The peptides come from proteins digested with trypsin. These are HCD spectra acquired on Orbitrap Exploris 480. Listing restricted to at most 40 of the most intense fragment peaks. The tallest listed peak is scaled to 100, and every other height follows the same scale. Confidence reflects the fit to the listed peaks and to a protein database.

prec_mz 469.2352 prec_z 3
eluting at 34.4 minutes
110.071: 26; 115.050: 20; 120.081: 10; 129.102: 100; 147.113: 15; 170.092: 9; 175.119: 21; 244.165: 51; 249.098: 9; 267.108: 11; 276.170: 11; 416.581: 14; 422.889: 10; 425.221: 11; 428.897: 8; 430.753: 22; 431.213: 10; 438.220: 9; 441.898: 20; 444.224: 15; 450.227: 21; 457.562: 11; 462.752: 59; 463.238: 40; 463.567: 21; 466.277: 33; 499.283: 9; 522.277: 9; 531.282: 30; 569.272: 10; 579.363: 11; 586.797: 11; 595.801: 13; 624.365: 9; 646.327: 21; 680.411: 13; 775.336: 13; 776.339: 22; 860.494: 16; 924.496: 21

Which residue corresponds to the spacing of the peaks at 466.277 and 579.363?
Between the peaks lies a gap of 113.086, matching leucine or isoleucine (L/I), for which the residue mass is 113.084.

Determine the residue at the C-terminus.
R (arginine).

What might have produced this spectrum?
GGTEHPM[+15.9949]TLYKR, very high, 99%

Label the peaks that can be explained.
ion	m/z
imm. H	110.071
b2	115.050
y1	175.119
int(EH-H2O)	249.098
int(EH)	267.108
y7-CH4SO++	430.753
y11+++	450.227
y7++	462.752
y3	466.277
y8-CH4SO++	499.283
y8-H2O++	522.277
y8++	531.282
y4	579.363
y9-H2O++	586.797
y9++	595.801
y10++	646.327
y5	680.411
y7-CH4SO	860.494
y7	924.496